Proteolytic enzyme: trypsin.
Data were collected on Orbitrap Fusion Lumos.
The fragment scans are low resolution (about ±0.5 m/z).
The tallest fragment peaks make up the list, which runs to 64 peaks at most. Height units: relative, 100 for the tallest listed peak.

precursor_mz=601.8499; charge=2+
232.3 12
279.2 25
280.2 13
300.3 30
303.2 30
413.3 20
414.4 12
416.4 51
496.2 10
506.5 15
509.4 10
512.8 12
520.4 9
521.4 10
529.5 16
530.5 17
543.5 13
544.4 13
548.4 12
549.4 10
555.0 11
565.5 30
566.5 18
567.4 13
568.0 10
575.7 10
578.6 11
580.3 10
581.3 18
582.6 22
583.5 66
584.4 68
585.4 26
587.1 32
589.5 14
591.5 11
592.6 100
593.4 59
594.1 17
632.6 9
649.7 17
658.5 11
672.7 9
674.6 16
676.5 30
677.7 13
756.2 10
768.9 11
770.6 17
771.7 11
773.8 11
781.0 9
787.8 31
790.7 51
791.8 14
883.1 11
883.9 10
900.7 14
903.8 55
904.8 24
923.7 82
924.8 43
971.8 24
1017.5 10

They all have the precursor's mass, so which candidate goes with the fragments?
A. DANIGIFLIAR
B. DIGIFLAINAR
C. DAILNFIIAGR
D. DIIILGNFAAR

Candidate C. Matched b and y ion counts: 3 for A, 1 for B, 14 for C and 3 for D.

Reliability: 0.99
Peak labels:
232.3 y2
300.3 b3
303.2 y3
413.3 b4
416.4 y4
529.5 y5
592.6 precursor-H2O++
674.6 b6
676.5 y6
677.7 y6 isotope
787.8 b7
790.7 y7
791.8 y7 isotope
900.7 b8
903.8 y8
904.8 y8 isotope
971.8 b9